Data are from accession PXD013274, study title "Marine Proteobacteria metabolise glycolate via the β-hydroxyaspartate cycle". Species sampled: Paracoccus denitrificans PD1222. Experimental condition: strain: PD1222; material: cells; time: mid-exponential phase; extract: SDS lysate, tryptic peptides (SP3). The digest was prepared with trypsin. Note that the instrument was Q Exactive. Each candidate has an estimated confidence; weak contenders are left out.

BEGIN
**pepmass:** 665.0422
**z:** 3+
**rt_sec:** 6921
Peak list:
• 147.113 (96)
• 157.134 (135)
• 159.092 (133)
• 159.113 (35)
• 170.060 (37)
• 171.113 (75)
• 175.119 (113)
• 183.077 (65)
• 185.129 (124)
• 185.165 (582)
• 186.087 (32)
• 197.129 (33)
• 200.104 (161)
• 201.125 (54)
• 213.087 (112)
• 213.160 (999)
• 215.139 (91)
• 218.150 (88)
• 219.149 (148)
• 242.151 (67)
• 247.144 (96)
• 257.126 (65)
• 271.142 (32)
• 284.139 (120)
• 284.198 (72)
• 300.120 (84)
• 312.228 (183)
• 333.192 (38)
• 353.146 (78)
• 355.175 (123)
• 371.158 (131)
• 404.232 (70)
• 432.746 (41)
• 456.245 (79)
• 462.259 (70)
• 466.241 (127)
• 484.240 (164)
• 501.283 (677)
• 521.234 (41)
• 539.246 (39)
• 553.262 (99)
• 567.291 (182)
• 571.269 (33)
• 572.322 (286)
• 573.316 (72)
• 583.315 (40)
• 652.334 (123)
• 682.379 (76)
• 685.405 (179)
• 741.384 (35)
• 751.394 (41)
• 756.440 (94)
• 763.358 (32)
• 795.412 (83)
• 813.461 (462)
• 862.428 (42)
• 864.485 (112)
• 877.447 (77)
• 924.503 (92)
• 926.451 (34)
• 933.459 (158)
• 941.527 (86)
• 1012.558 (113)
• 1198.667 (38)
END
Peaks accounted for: 147.113 (y1 +K); 218.150 (y2 +A); 404.232 (y3 +W); 501.283 (y4 +P); 572.322 (y5 +A); 685.405 (y6 +I); 756.440 (y7 +A); 813.461 (y8 +G); 941.527 (y9 +Q); 1012.558 (y10 +A); 1198.667 (y12 +SV); 213.160 (b2 +LV); 312.228 (b3 +V); 682.379 (b7); 201.125 (y2-NH3); 924.503 (y9-NH3); 864.485 (b9-H2O); 185.165 (a2); 157.134 (int AL-CO); 171.113 (int VA); 185.129 (int AL); 186.087 (int QG); 197.129 (int VP); 200.104 (int AQ); 213.087 (int PD); 242.151 (int GAI); 257.126 (int AQG); 284.139 (int PW); 300.120 (int PDS); 355.175 (int APW); 371.158 (int PDSA); 484.240 (int PDSAL); 571.269 (int PDSALS); 159.092 (immonium W)
Peptide candidates:
1) LVVPDSALSVAQGAIAPWAK [0.99]
Mods: none
Formula: C92H149N23O26
Theoretical neutral mass: 1992.1044 Da
Error: +0.2 ppm
Intensity explained: 73%
Cleavages seen: 14 of 19
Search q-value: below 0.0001
Protein match: UvrABC system protein A (uvrA, A1B4A0)
Protein positions: 303-322